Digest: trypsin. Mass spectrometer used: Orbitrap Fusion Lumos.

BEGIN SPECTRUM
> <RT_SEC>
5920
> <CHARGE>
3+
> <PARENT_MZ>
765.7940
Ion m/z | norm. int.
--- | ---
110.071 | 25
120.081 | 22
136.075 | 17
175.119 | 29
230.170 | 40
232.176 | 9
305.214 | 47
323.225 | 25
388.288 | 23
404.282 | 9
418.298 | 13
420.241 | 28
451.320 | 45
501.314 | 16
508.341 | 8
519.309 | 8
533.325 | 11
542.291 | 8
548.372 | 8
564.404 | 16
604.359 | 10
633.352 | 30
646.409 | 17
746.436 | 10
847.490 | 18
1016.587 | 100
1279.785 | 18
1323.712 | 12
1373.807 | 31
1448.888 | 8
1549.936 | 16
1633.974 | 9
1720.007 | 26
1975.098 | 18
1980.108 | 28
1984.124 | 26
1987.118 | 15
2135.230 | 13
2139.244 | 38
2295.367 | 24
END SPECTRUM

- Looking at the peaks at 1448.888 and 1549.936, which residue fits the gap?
  The interval measures 101.048 and matches threonine (T), residue mass 101.048.

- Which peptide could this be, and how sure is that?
  [TMTpro]-DVNITK[TMTpro]PASVFVQLR
Confidence in the match: firm

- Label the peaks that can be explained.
  F immonium = 120.081, y1+ = 175.119, intact tag = 305.214, b1+ = 420.241, b2+ = 519.309, b3+ = 633.352, b4+ = 746.436, b5+ = 847.490, y9+ = 1016.587, b6+ = 1279.785, y10+ = 1448.888, y11+ = 1549.936, b10+ = 1633.974, parent+ = 2295.367

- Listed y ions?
  y1, y9, y10 and y11.